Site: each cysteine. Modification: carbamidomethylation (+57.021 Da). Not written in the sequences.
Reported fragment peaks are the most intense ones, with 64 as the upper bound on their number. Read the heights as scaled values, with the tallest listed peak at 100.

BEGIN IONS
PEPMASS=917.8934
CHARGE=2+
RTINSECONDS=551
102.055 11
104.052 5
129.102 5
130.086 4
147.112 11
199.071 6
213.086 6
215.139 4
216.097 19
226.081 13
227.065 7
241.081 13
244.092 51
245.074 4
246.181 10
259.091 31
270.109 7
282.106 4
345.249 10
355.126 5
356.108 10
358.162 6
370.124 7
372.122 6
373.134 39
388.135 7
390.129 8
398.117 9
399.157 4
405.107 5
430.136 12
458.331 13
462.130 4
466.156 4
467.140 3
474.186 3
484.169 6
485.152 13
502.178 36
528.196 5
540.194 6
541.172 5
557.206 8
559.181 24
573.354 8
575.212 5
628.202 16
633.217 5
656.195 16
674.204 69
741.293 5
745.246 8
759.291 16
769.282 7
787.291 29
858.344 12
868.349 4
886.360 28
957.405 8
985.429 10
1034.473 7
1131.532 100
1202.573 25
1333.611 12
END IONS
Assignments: 147.112 y1 | 246.181 y2 | 345.249 y3 | 458.331 y4 | 573.354 y5 | 1034.473 y9 | 1131.532 y10 | 1202.573 y11 | 1333.611 y12 | 244.092 b2 | 373.134 b3 | 502.178 b4 | 633.217 b5 | 129.102 y1-H2O | 130.086 y1-NH3 | 226.081 b2-H2O | 227.065 b2-NH3 | 355.126 b3-H2O | 356.108 b3-NH3 | 484.169 b4-H2O | 485.152 b4-NH3 | 216.097 a2 | 474.186 a4 | 213.086 internal PD | 241.081 internal EE-H2O | 245.074 internal ED | 259.091 internal EE | 270.109 internal PDG | 358.162 internal EDI | 370.124 internal EEE-H2O | 372.122 internal EEM-H2O | 388.135 internal EEE | 390.129 internal EEM | 405.107 internal CED | 430.136 internal PDGC | 462.130 internal DGCE | 559.181 internal PDGCE | 674.204 internal PDGCED | 102.055 E immonium | 104.052 M immonium
Rank 1: NEEEMAPDGCEDIVVK
Certainty: secure
Other candidates: nothing close
Elemental formula: C74H119N19O31S2; Calculated monoisotopic mass: 1833.7761 Da; Error: -2.1 ppm; Explained intensity: 74%; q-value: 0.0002; Measured neutral mass: 1833.772 Da

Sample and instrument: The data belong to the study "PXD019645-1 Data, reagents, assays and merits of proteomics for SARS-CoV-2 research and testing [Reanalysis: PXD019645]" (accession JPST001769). The proteins were cleaved with trypsin. Instrument for these spectra: Orbitrap Fusion Lumos.